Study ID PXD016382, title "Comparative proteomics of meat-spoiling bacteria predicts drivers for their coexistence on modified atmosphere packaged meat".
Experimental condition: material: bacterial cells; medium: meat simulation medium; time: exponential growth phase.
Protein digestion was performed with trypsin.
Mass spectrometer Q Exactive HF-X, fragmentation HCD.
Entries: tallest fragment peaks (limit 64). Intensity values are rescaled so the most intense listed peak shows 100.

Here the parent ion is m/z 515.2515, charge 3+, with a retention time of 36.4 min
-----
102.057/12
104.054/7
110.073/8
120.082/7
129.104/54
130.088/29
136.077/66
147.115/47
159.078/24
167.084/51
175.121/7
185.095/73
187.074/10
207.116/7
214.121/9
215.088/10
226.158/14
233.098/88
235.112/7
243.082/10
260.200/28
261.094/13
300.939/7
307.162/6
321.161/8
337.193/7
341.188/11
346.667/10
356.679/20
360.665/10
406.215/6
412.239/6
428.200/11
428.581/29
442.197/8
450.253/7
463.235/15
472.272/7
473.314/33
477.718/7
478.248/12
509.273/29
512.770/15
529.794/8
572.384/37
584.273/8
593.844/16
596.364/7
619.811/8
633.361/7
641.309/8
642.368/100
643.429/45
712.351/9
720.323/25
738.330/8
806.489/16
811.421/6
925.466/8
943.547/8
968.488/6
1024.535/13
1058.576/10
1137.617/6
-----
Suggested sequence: DAGNAFDQEAIAHGK
ID confidence: 90%
Competing matches: nothing close
Molecular formula: C65H98N20O24; Theoretical neutral mass: 1542.7063 Da; Matched intensity: 17%; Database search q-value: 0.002; Protein's organism: Leuconostoc gelidum; Measured neutral mass: 1542.733 Da; Stretches of unproven order: D1-A2, G3-F6, D7-E9, A10-I11, A12-G14
Assignments: y1-H2O+ = 129.104, y1+ = 147.115, y1-NH3+ = 130.088, a2+ = 159.078, immonium E = 102.057, b2+ = 187.074, immonium H = 110.073, immonium F = 120.082, y6+ = 596.364, y9+ = 968.488, y4+ = 412.239
Further peaks fit a co-eluting peptide: EMPKDHYAVGGVLK (3+, m/z 515.28): y2+ = 260.200, b2+ = 261.094, y5+ = 473.314, y6+ = 572.384, b6+ = 738.330, y8+ = 806.489, y9+ = 943.547, y10+ = 1058.576